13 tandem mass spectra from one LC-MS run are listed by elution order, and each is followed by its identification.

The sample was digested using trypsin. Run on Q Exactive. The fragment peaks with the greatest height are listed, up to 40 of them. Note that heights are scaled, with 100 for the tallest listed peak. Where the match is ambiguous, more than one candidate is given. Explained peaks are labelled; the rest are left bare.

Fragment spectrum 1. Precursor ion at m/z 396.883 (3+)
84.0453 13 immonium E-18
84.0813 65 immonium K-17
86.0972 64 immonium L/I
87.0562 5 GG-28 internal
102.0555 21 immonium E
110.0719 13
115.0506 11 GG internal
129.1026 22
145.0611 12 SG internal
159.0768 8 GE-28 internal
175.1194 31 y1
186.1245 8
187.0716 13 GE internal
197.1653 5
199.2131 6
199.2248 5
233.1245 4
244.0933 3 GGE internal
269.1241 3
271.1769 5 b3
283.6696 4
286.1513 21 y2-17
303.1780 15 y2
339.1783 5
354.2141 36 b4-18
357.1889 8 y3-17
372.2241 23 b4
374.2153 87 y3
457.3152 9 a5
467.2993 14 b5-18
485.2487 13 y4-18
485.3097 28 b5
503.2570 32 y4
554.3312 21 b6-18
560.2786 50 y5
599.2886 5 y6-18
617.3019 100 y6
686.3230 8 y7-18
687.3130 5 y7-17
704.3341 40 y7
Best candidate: KAATLSGGEAQR (99%)
Backbone bonds with an ion: 9 of 11
Observed mass: 1187.627 Da

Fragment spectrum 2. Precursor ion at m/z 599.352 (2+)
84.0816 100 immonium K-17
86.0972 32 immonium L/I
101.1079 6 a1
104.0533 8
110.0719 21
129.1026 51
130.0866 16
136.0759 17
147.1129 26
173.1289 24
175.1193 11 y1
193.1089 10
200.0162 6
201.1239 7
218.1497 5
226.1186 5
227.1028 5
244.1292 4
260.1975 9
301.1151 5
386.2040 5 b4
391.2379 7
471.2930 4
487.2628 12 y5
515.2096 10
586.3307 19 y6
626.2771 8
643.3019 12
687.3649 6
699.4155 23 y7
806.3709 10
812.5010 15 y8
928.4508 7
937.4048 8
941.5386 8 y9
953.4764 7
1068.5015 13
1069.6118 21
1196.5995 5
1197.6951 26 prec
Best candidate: KGAEIIVGTPGR (99%)
Backbone bonds with an ion: 6 of 11
Observed mass: 1196.689 Da
Probable second peptide in the scan: KDVDNAYMIK, 2+, precursor 598.80. Ions: 147.1129 (y1), 244.1292 (b2), 260.1975 (y2), 391.2379 (y3), 643.3019 (b6), 806.3709 (b7), 937.4048 (b8), 953.4764 (y8), 1068.5015 (y9)

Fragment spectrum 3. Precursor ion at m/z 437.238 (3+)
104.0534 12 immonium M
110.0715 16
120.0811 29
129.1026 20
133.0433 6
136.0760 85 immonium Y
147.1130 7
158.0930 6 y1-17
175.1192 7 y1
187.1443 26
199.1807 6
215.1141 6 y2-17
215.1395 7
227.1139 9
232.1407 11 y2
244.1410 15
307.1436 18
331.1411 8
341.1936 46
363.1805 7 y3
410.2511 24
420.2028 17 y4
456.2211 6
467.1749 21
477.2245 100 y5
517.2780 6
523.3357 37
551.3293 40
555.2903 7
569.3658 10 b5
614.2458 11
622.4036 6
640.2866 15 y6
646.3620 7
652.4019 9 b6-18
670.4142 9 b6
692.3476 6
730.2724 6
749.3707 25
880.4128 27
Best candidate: KIIVDTYGGMGR (99%)
Backbone bonds with an ion: 7 of 11
Observed mass: 1308.692 Da
Probable second peptide in the scan: SRPPIVTIMGHVDHGK, 4+, precursor 436.74. Ions: 147.1130 (y1), 244.1410 (b2), 341.1936 (b3), 456.2211 (y4), 551.3293 (b5), 555.2903 (y5), 692.3476 (y6), 749.3707 (y7), 880.4128 (y8)

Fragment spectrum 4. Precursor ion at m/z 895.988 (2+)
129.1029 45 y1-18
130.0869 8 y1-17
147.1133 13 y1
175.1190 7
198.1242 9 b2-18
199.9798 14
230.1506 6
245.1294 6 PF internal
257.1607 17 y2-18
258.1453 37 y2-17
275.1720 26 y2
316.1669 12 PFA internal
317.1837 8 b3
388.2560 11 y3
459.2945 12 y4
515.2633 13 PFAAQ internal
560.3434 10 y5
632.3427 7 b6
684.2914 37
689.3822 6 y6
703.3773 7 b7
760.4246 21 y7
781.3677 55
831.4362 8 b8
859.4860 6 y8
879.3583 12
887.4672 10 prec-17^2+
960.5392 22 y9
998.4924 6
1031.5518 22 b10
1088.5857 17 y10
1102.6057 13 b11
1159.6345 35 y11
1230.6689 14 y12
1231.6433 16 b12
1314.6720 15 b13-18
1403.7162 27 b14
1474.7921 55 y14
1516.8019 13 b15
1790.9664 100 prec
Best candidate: KSTPFAAQTVAETAIQK (99%)
Backbone bonds with an ion: 13 of 16
Observed mass: 1789.961 Da

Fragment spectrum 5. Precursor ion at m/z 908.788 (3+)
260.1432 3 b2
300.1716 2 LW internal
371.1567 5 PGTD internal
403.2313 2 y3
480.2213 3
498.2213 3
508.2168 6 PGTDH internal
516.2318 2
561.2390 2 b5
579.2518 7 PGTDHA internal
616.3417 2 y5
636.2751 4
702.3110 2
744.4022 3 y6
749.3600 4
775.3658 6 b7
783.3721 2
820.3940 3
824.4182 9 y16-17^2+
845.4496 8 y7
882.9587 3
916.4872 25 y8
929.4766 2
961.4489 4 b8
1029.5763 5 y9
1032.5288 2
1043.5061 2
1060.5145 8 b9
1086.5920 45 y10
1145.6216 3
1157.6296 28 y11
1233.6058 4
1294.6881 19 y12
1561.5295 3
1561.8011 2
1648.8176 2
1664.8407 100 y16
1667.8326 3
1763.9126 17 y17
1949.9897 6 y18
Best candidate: MKGDETLWVPGTDHAGIATQNVVER (99%)
Backbone bonds with an ion: 14 of 24
Protein: Valine--tRNA ligase (valS, A0A0B7H1N8)
Observed mass: 2723.342 Da

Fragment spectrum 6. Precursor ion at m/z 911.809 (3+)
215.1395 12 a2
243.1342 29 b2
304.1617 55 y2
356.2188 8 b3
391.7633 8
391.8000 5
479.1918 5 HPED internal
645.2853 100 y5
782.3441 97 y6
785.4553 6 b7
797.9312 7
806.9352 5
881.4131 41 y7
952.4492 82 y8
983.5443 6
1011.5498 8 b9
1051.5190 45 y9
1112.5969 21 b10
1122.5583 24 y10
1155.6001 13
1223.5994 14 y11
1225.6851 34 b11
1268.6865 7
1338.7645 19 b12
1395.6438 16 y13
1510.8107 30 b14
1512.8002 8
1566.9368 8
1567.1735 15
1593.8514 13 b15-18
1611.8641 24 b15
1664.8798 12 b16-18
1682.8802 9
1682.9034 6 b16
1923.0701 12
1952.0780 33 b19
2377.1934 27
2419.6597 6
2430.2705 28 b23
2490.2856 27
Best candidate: IEIATTRPETLLGDTAVAVHPEDER (99%)
Backbone bonds with an ion: 15 of 24
Protein: Valine--tRNA ligase (valS, A0A0B7H1N8)
Observed mass: 2732.405 Da

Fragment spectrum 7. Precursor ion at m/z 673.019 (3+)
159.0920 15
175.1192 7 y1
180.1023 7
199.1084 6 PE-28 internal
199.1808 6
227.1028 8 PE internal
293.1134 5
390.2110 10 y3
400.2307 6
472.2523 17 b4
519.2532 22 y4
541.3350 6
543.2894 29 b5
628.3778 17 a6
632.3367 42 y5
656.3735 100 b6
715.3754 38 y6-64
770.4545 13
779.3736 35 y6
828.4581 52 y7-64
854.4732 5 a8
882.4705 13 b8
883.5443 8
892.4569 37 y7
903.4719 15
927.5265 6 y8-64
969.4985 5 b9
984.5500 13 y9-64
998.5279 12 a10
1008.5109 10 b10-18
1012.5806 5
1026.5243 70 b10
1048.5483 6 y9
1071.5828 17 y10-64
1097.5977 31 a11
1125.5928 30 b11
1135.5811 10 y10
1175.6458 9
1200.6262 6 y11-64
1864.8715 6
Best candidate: SRIDALPESGVLM[+15.9949]LENTR (99%)
Backbone bonds with an ion: 12 of 17
Protein: Phosphoglycerate kinase (pgk, A0A0B7GTT2)
Observed mass: 2016.035 Da

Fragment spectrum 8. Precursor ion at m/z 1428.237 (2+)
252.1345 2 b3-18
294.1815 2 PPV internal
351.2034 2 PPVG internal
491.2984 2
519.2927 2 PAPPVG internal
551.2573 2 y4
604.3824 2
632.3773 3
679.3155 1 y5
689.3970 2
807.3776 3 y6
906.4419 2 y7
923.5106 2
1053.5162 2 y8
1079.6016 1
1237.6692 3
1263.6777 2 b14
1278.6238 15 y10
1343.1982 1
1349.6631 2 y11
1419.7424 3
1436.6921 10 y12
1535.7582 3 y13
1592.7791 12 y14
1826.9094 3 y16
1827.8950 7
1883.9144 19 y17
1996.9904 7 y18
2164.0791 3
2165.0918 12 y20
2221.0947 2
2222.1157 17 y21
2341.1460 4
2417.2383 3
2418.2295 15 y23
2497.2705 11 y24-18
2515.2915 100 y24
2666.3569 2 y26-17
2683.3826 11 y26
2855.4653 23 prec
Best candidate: ATPAPPVGPALGPHGVSAPQFVQQFNDR (99%)
Backbone bonds with an ion: 18 of 27
Observed mass: 2854.459 Da

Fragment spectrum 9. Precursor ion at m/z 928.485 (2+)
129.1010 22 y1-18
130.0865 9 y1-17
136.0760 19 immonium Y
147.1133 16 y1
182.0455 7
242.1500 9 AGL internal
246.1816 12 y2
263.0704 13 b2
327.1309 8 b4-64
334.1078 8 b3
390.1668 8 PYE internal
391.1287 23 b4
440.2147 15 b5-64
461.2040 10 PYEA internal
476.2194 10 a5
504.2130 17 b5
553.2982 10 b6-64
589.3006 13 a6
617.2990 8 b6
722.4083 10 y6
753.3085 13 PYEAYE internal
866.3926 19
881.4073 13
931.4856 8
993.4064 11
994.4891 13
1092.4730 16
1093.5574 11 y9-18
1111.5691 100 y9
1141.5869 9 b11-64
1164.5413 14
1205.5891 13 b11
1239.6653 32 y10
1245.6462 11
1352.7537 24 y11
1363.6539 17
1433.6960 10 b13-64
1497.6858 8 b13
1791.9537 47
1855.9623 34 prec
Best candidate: DM[+15.9949]AGLLKPYEAYELVK (99%)
Backbone bonds with an ion: 11 of 15
Protein: Oxaloacetate decarboxylase alpha chain (oadA, A0A0B7GW12)
Observed mass: 1854.955 Da

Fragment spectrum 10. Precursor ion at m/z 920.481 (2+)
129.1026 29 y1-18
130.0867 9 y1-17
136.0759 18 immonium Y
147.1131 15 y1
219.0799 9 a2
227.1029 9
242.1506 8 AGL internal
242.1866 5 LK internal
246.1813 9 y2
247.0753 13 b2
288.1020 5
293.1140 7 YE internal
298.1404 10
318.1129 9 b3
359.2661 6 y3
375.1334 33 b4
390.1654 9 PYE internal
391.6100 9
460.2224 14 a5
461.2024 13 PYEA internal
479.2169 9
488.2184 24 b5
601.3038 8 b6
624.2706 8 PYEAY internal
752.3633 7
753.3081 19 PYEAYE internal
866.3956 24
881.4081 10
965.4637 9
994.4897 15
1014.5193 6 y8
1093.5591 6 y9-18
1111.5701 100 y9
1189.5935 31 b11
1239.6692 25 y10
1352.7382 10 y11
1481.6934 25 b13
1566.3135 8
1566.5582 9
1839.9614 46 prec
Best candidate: DMAGLLKPYEAYELVK (99%)
Backbone bonds with an ion: 11 of 15
Protein: Oxaloacetate decarboxylase alpha chain (oadA, A0A0B7GW12)
Observed mass: 1838.947 Da

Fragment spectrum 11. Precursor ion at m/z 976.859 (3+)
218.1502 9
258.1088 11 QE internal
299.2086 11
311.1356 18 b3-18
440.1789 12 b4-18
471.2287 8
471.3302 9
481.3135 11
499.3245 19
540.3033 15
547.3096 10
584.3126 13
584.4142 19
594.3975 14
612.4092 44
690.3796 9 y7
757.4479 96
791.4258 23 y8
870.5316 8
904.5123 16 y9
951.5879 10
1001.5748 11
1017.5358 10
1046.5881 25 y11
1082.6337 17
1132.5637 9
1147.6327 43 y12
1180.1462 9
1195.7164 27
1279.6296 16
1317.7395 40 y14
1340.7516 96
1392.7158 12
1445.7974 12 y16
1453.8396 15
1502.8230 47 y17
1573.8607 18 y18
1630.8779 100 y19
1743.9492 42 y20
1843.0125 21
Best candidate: EAQELTTDVVVIGAGGAGLTAAITAASEGKK (90%)
Backbone bonds with an ion: 11 of 30
Observed mass: 2927.555 Da
Probable second peptide in the scan: KGITVLPEIMIPLTIDAK, 2+, precursor 976.58. Ions: 218.1502 (y2), 299.2086 (b3), 499.3245 (b5), 547.3096 (y5), 612.4092 (b6), 757.4479 (y7), 870.5316 (y8), 951.5879 (b9), 1001.5748 (y9), 1082.6337 (b10), 1195.7164 (b11), 1340.7516 (y12), 1453.8396 (y13)

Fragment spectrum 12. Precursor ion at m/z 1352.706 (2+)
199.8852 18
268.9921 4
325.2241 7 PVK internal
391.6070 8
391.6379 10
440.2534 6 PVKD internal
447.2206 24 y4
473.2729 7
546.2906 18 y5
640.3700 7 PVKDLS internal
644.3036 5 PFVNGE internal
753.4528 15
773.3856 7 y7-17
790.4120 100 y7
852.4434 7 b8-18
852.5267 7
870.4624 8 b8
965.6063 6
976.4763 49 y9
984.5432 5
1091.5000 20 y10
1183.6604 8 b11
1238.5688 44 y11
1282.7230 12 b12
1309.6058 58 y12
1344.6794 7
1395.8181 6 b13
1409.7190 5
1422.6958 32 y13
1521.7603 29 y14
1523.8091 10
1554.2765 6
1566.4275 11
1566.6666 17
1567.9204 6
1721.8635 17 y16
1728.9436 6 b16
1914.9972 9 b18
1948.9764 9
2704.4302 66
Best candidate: ITSEPVKDLSLVLAFDGEPFVNGEK (90%)
Backbone bonds with an ion: 11 of 24
Observed mass: 2703.397 Da

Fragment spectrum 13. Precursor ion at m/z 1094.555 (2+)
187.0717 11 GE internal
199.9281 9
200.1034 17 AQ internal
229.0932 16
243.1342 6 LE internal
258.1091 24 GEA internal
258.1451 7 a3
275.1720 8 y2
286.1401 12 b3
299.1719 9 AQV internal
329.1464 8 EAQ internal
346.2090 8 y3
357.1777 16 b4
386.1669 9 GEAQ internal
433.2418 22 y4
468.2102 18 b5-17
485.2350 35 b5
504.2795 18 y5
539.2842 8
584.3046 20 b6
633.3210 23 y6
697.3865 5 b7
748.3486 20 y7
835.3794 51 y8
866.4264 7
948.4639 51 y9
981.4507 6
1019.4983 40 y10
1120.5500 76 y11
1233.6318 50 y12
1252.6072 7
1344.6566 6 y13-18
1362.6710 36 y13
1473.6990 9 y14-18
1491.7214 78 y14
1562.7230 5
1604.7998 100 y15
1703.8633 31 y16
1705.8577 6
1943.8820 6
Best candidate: VGEAQVLEELTALSDEASAQK (99%)
Backbone bonds with an ion: 17 of 20
Protein: Histidine--tRNA ligase (hisS, A0AAE6M688)
Observed mass: 2187.095 Da